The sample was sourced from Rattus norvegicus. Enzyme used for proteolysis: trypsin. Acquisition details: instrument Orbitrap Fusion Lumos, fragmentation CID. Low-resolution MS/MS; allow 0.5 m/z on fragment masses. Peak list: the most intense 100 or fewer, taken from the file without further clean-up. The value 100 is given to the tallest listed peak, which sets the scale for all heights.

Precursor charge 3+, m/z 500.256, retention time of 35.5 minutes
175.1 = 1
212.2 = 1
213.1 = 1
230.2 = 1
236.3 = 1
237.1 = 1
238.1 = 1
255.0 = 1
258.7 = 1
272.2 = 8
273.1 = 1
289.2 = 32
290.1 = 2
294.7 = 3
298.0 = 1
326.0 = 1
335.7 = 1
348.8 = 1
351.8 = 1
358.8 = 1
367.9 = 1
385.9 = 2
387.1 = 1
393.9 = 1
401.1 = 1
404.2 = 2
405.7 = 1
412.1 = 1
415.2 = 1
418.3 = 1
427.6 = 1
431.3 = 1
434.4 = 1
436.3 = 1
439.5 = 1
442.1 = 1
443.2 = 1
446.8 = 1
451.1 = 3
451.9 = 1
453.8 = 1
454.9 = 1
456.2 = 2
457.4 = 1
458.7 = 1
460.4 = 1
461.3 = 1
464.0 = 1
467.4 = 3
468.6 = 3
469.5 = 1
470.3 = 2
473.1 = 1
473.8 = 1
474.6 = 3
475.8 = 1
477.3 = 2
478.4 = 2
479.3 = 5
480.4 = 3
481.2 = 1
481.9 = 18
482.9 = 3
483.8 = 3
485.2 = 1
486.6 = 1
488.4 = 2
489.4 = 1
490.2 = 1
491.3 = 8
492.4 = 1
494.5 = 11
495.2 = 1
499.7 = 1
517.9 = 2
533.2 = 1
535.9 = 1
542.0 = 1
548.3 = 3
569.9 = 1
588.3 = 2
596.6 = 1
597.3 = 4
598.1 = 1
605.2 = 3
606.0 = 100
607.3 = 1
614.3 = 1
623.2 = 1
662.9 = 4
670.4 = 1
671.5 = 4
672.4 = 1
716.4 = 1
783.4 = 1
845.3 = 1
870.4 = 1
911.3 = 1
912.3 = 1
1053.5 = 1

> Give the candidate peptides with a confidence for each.
(tmt)-SRDQIHEDNR
P(correct): 99%
Other contenders: n/a

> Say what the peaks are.
289.2 (y2), 404.2 (y3), 294.7 (b3++), 483.8 (b6++), 548.3 (b7++), 606.0 (b8++), 662.9 (b9++), 272.2 (y2-NH3), 494.5 (precursor-H2O+++)

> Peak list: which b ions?
b3, b6, b7, b8 and b9.